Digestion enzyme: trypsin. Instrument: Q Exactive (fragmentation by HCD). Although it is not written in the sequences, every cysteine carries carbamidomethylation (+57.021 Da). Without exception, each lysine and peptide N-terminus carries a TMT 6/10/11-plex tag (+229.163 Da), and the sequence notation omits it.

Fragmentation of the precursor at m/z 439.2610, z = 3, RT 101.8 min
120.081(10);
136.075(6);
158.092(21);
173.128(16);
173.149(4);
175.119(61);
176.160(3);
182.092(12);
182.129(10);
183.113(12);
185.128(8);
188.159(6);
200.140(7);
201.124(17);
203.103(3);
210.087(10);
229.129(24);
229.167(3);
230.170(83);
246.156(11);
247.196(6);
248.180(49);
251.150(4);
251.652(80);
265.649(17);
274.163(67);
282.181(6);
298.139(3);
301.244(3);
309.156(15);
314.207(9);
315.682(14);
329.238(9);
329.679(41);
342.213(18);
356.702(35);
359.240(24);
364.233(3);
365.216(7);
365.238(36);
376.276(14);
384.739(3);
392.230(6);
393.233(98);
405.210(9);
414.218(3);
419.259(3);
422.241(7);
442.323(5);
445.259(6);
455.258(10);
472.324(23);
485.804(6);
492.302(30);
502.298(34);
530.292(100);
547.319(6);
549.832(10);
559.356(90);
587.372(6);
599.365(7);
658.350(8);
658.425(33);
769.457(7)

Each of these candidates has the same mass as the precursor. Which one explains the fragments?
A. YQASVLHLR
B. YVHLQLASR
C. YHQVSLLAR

Candidate C. Matched b and y ions stand at 2 for A, 3 for B and 11 for C.

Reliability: high
Annotated peaks: y1+ 175.119, y2+ 246.156, y3+ 359.240, y4+ 472.324, y5+ 559.356, y6+ 658.425, b1+ 393.233, b2+ 530.292, b2++ 265.649, b3+ 658.350, b3++ 329.679, y1-NH3+ 158.092, y2-NH3+ 229.129, y3-NH3+ 342.213, y7-NH3+ 769.457, y7-H2O++ 384.739, b5-NH3++ 414.218, a1+ 365.238, a2+ 502.298, internal-SL-CO 173.128, internal-SL-H2O 183.113, internal-LA 185.128, internal-SL 201.124, internal-SLL 314.207, imm(Y) 136.075, tag ion 230.170